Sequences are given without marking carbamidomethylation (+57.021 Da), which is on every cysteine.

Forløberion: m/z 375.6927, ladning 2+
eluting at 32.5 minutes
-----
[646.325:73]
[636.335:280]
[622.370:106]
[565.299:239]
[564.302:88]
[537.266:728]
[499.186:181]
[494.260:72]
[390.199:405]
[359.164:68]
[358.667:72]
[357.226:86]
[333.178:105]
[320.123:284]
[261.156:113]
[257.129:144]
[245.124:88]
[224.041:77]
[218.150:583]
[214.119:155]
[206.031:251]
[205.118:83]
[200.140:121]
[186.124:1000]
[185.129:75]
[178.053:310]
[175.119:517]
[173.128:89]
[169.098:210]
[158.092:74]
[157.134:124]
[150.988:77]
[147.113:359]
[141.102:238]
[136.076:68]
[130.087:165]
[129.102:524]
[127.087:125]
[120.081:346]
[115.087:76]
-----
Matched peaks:
F immonium 120.08
y1-18 129.10
y1-17 130.09
y1 147.11
a2 186.12
y2-18 200.14
b2 214.12
y2 218.15
int FGD 320.12
y3 333.18
y4 390.20
y5 537.27
y6 636.34
Top candidate: NVFGDAK
Posterior probability: 99%
PTMs: none; Molecular formula: C33H51N9O11; Calculated mass: 749.3708 Da; Precursor error: +0.1 ppm; Matched intensity: 58%

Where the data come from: Proteins were subjected to digestion with trypsin. Recorded with HCD fragmentation (instrument: Q Exactive).